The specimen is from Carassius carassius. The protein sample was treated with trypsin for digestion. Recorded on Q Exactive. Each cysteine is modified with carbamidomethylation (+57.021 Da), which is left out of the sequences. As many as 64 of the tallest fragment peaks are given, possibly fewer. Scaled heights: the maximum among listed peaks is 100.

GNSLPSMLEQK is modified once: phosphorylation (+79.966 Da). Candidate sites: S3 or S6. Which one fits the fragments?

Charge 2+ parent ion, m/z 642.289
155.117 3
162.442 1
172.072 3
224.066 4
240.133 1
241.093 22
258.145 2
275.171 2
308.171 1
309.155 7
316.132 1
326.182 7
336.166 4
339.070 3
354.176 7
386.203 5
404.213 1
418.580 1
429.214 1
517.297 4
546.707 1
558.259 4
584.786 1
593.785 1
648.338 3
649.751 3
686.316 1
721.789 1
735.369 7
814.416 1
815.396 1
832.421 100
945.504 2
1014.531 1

S3 carries the modification: GNS[Phospho]LPSMLEQK. Take b3 at 339.070, y6 at 735.369 and y7 at 832.421: this evidence fits S3 and not S6.

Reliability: 0.99
Assignments: {"172.072": "b2", "241.093": "b3-H3PO4", "258.145": "y2-NH3", "275.171": "y2", "316.132": "int PSM", "339.070": "b3", "354.176": "b4-H3PO4", "386.203": "y3-H2O", "404.213": "y3", "429.214": "int LPSM", "517.297": "y4", "558.259": "int PSMLE", "648.338": "y5", "686.316": "int PSMLEQ", "735.369": "y6", "814.416": "y7-H2O", "815.396": "y7-NH3", "832.421": "y7", "945.504": "y8", "1014.531": "y9-H3PO4"}